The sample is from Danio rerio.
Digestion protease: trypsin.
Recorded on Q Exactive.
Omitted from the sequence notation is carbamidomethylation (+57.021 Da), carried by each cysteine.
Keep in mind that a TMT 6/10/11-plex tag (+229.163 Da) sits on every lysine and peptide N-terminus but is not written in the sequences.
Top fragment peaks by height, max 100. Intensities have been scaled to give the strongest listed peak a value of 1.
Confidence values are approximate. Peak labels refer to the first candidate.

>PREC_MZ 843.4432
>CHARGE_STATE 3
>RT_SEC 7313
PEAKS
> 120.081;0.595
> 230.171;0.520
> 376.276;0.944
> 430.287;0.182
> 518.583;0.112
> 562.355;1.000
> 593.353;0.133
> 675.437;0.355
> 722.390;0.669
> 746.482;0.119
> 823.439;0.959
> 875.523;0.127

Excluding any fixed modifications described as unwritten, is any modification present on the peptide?
No modification to report.

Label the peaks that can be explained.
y1 +K = 376.28, y2 +W = 562.36, y3 +L = 675.44, y4 +A = 746.48, y5 +E = 875.52, b2 +SL = 430.29, b3 +Y = 593.35, b4 +E = 722.39, b5 +T = 823.44, immonium F = 120.08, tag ion = 230.17

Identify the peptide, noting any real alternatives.
SLYETPTFEQDLEALWK, probability 99%

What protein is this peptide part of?
Angiotensin-converting enzyme (ace, E7FFA5), residues 855 to 871.

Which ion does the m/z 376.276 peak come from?
Ion y1 is the peak at m/z 376.276: the last residue (K), charge 1+.

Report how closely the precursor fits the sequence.
The theoretical m/z is 843.4490, which gives an error of -6.9 ppm.

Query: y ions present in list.
y1, y2, y3, y4 and y5.